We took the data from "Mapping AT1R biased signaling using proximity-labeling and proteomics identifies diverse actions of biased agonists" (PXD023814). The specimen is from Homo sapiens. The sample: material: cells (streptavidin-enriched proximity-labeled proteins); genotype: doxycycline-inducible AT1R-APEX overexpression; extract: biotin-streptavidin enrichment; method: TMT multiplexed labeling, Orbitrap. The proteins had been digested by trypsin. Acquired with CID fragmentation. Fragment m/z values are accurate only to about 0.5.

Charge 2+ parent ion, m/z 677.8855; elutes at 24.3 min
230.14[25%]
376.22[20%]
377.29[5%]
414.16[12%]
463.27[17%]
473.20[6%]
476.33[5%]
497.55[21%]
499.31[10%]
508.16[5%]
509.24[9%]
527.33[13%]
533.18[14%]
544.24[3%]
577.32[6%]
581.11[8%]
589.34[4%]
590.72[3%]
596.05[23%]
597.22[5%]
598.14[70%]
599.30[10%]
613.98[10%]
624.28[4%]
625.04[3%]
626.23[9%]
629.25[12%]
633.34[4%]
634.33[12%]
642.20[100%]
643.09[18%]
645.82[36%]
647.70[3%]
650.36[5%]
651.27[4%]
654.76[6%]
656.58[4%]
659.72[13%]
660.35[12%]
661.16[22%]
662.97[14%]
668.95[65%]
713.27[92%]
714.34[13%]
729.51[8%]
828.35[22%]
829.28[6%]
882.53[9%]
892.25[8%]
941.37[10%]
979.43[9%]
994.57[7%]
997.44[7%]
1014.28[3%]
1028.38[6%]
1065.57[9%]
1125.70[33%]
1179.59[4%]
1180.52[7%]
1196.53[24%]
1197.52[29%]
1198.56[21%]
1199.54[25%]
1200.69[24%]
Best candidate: [+229.1629]-PSIDSYSK[+229.1629] (confident, 99%)
Chemical formula: C55[13C]8H101N11[15N]2O19; Theoretical neutral mass: 1353.7546 Da; Precursor mass error: +1.4 ppm; Backbone bonds with an ion: 7 of 7; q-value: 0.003; Source protein: ATP-dependent translocase ABCB1 (ABCB1, P08183); Protein positions: 373-380; Measured neutral mass: 1353.756 Da
Fragment matches: b4 642.20; y4 713.27; prec-H2O^2 668.95; y5 828.35; y1 376.22; b4 iso1 643.09; y2 463.27; y4 iso1 714.34; b3 527.33; b2 414.16; a3 499.31; y6 941.37; b7 979.43; b3-H2O 509.24; y3 626.23; b6 892.25; y7 1028.38; y5 iso1 829.28; y1 iso1 377.29; b4-H2O 624.28